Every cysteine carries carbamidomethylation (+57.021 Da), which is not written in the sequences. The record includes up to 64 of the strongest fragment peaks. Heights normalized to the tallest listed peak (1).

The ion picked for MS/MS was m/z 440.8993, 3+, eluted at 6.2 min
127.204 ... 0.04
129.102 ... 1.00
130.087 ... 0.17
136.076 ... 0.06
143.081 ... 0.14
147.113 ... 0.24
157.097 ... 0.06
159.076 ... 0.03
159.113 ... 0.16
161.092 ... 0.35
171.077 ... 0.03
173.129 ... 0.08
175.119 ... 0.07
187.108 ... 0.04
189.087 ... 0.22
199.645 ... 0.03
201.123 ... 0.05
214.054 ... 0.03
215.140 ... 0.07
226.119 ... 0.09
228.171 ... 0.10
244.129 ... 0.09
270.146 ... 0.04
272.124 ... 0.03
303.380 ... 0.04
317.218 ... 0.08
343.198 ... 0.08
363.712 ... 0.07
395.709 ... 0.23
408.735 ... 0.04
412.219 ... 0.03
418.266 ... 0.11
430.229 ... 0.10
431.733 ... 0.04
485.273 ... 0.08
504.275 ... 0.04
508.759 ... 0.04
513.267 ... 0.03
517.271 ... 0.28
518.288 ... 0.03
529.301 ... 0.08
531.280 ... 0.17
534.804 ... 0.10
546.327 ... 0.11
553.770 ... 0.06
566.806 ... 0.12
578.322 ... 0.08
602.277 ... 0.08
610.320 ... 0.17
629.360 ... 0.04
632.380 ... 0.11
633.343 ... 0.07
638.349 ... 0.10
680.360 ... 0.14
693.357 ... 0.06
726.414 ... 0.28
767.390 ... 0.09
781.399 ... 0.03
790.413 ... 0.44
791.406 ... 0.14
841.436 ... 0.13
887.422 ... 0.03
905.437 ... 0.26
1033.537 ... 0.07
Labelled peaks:
y1 +K	147.113
y7	726.414
y7^2+	363.712
y8 +D	841.436
y9^2+ +K	485.273
y10^2+ +Y	566.806
y11^2+ +S	610.320
b2 +TS	189.087
y1-H2O	129.102
y1-NH3	130.087
y8-H2O^2+	412.219
b2-H2O	171.077
a2	161.092
immonium Y	136.076
Likeliest peptide: TSYKDQTGVPPK
Reliability: good
Lower-ranked matches: LEYRDLTGPEK (speculative)
Another sequence also explains some of the peaks.
Elemental formula: C58H93N15O20
Calculated mass: 1319.6721 Da
Precursor error: +3.0 ppm
Intensity explained: 40%
Order not fixed by the main ion series: Q6-P11

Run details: Proteins were subjected to digestion with trypsin. Note that fragmentation was by HCD.